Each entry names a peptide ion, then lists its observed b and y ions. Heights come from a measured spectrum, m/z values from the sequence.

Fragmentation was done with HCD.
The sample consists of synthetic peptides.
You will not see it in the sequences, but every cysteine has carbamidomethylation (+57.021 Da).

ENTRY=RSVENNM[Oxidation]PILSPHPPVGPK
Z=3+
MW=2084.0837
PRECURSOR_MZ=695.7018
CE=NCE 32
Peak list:
147.113	3 = y_1
244.166	5 = y_2
301.187	7 = y_3
343.209	19 = b_3
350.672	20 = b_6²⁺
366.214	9 = y_7²⁺
414.740	16 = y_8²⁺
424.190	67 = b_7²⁺
458.256	6 = y_9²⁺
472.251	7 = b_4
472.716	4 = b_8²⁺
497.308	5 = y_5
514.798	5 = y_10²⁺
529.258	8 = b_9²⁺
585.800	2 = b_10²⁺
586.294	20 = b_5
594.361	100 = y_6
619.866	16 = y_12²⁺
629.316	5 = b_11²⁺
700.337	55 = b_6
731.420	13 = y_7
746.372	8 = b_13²⁺
828.473	45 = y_8
847.373	70 = b_7
892.959	2 = b_16²⁺
915.505	34 = y_9
921.470	4 = b_17²⁺
1028.589	46 = y_10
1057.510	11 = b_9
1141.673	5 = y_11
1170.594	5 = b_10
1238.726	22 = y_12
1257.626	7 = b_11

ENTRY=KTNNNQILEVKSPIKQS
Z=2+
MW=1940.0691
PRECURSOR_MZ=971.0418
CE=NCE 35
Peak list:
230.150	17 = b_2
234.108	31 = y_2
344.193	19 = b_3
362.203	100 = y_3
458.236	14 = b_4
572.340	60 = y_5
659.372	26 = y_6
685.375	29 = b_12²⁺
700.337	14 = b_6
787.467	17 = y_7
813.421	31 = b_7
854.491	19 = b_15²⁺
886.536	17 = y_8
918.521	14 = b_16²⁺
926.505	24 = b_8
1055.548	43 = b_9
1128.662	36 = y_10
1154.616	43 = b_10
1369.805	19 = y_12

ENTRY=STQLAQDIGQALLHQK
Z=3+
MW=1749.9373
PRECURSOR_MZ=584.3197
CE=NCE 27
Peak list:
147.113	3 = y_1
189.087	29 = b_2
275.171	8 = y_2
317.146	20 = b_3
355.221	3 = y_6²⁺
412.230	15 = y_3
419.251	1 = y_7²⁺
430.230	11 = b_4
447.761	10 = y_8²⁺
501.267	4 = b_5
504.303	11 = y_9²⁺
525.314	11 = y_4
561.817	16 = y_10²⁺
625.846	28 = y_11²⁺
638.398	10 = y_5
661.365	100 = y_12²⁺
709.436	15 = y_6
717.907	88 = y_13²⁺
744.352	3 = b_7
781.936	50 = y_14²⁺
832.460	1 = y_15²⁺
837.494	4 = y_7
894.516	26 = y_8
1007.600	6 = y_9
1122.627	8 = y_10
1250.685	1 = y_11
1321.722	2 = y_12

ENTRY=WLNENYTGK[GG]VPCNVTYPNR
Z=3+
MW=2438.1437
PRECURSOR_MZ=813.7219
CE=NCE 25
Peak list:
175.119	3 = y_1
300.171	13 = b_2
386.215	23 = y_3
414.214	4 = b_3
543.256	3 = b_4
549.278	10 = y_4
560.764	72 = y_9²⁺
610.298	7 = y_10²⁺
610.788	6 = b_9²⁺
650.326	32 = y_5
657.299	4 = b_5
749.394	10 = y_6
759.878	2 = y_12²⁺
810.402	5 = y_13²⁺
820.362	4 = b_6
863.437	16 = y_7
891.933	3 = y_14²⁺
921.410	7 = b_7
948.955	4 = y_15²⁺
978.432	3 = b_8
1013.476	4 = y_16²⁺
1023.468	7 = y_8
1070.497	13 = y_17²⁺
1120.520	100 = y_9
1219.589	10 = y_10
1220.569	9 = b_9
1319.638	14 = b_10

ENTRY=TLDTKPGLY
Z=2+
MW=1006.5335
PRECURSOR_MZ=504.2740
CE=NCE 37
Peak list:
182.081	17 = y_1
215.139	15 = b_2
295.165	11 = y_2
330.166	3 = b_3
352.187	4 = y_3
449.239	100 = y_4
577.334	12 = y_5
678.382	15 = y_6
793.409	34 = y_7
906.493	1 = y_8

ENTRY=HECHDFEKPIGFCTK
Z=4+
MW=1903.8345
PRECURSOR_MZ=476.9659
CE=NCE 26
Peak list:
147.113	8 = y_1
248.160	7 = y_2
267.109	9 = b_2
278.133	2 = y_4²⁺
282.603	34 = b_4²⁺
306.644	1 = y_5²⁺
340.116	60 = b_5²⁺
361.815	2 = b_8³⁺
394.166	24 = b_9³⁺
408.191	14 = y_3
411.713	37 = y_7²⁺
413.650	11 = b_6²⁺
427.139	5 = b_3
431.861	22 = b_10³⁺
450.868	3 = b_11³⁺
475.760	10 = y_8²⁺
478.172	19 = b_7²⁺
493.575	3 = y_12³⁺
499.891	4 = b_12³⁺
540.281	6 = y_9²⁺
542.219	27 = b_8²⁺
546.918	12 = y_13³⁺
553.234	2 = b_13³⁺
555.260	11 = y_4
564.198	5 = b_4
589.932	8 = y_14³⁺
590.746	3 = b_9²⁺
612.281	100 = y_5
613.816	28 = y_10²⁺
671.329	38 = y_11²⁺
675.798	2 = b_11²⁺
679.225	5 = b_5
725.365	17 = y_6
739.858	2 = y_12²⁺
749.333	6 = b_12²⁺
822.418	26 = y_7
826.294	4 = b_6
829.348	2 = b_13²⁺
950.513	2 = y_8
955.336	12 = b_7

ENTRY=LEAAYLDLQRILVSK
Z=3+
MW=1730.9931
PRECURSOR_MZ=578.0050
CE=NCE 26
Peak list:
147.113	1 = y_1
234.145	7 = y_2
243.134	36 = b_2
314.171	8 = b_3
333.213	3 = y_3
385.208	2 = b_4
478.816	3 = y_8²⁺
536.330	3 = y_9²⁺
592.872	8 = y_10²⁺
674.403	17 = y_11²⁺
709.922	19 = y_12²⁺
745.440	100 = y_13²⁺
809.962	21 = y_14²⁺

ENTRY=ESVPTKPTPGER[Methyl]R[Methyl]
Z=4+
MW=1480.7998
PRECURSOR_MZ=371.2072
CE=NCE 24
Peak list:
180.129	1 = y_2²⁺
280.828	1 = y_7³⁺
321.688	8 = y_5²⁺
323.526	2 = y_8³⁺
357.209	3 = y_9³⁺
372.212	1 = y_6²⁺
389.560	100 = y_10³⁺
420.738	35 = y_7²⁺
422.582	5 = y_11³⁺
484.785	12 = y_8²⁺
535.309	14 = y_9²⁺
583.836	4 = y_10²⁺

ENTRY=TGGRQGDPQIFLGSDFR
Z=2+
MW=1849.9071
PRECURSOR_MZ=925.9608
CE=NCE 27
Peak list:
322.187	38 = y_2
672.306	100 = b_7
1179.616	76 = y_10
1529.734	14 = b_15

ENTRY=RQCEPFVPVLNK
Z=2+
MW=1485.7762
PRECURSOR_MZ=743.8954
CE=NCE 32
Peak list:
147.113	15 = y_1
261.156	43 = y_2
285.167	1 = b_2
374.240	31 = y_3
409.684	5 = b_6²⁺
459.219	13 = b_7²⁺
473.308	2 = y_4
507.745	13 = b_8²⁺
570.361	42 = y_5
574.240	19 = b_4
613.821	1 = b_10²⁺
669.429	3 = y_6
671.293	2 = b_5
818.361	33 = b_6
913.551	3 = y_8
917.430	100 = b_7
1014.483	1 = b_8
1113.551	34 = b_9
1226.635	21 = b_10
1340.678	8 = b_11

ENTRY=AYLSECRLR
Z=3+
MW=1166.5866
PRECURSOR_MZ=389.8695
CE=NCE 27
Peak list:
175.119	3 = y_1
235.108	6 = b_2
302.671	8 = y_4²⁺
367.192	2 = y_5²⁺
410.708	28 = y_6²⁺
467.250	100 = y_7²⁺
548.782	20 = y_8²⁺